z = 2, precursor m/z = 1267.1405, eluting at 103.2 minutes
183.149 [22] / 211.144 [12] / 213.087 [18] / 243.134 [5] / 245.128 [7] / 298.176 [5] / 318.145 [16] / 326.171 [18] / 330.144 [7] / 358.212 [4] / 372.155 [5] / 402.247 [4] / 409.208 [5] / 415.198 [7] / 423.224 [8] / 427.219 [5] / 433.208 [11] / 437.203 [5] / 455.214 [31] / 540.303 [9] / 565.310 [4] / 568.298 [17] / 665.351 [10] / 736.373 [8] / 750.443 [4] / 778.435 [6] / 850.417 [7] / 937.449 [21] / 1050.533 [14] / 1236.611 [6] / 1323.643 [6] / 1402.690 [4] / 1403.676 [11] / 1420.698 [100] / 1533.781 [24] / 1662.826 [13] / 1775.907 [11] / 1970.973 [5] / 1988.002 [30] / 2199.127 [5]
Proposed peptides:
1) STFPLPDLELPSWLSNGNYRVQ | 0.99
Chemical formula: C116H173N29O35
Theoretical neutral mass: 2532.2649 Da
Backbone bonds with an ion: 14 of 21
Taxon: Equus caballus
Neutral mass: 2532.266 Da
Peak labels: 1420.698 -> y12; 455.214 -> int(PDLE); 1988.002 -> y17; 1533.781 -> y13; 183.149 -> int(PL-CO); 937.449 -> y8; 213.087 -> int(PD); 326.171 -> int(LPD); 568.298 -> int(PDLEL); 318.145 -> b3-H2O; 1050.533 -> y9; 1662.826 -> y14; 211.144 -> int(PL); 1775.907 -> y15; 1403.676 -> y12-NH3; 433.208 -> b4; 665.351 -> int(PLPDLE); 423.224 -> int(PLPD); 736.373 -> y6; 245.128 -> int(FP); 415.198 -> b4-H2O; 850.417 -> y7; 1236.611 -> y10; 1323.643 -> y11; 243.134 -> int(LE); 298.176 -> int(LPS); 1970.973 -> y17-NH3; 427.219 -> int(ELPS); 402.247 -> y3; 565.310 -> y4; 358.212 -> int(FPL); 1402.690 -> y12-H2O

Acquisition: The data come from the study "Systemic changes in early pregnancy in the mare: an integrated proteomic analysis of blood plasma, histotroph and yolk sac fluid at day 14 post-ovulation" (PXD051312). This sample is of Equus caballus origin. Plasma lysed in Na2CO3 with inhibitors, sonicated, urea/thiourea denatured, reduced (DTT), alkylated (iodoacetamide), Lys-C/trypsin digested, lipids precipitated with formic acid, desalted; processed in batches of 12; LC-MS/MS on Orbitrap (Exactive Plus / Exploris 480). enzyme=trypsin. The experiment used HCD for fragmentation.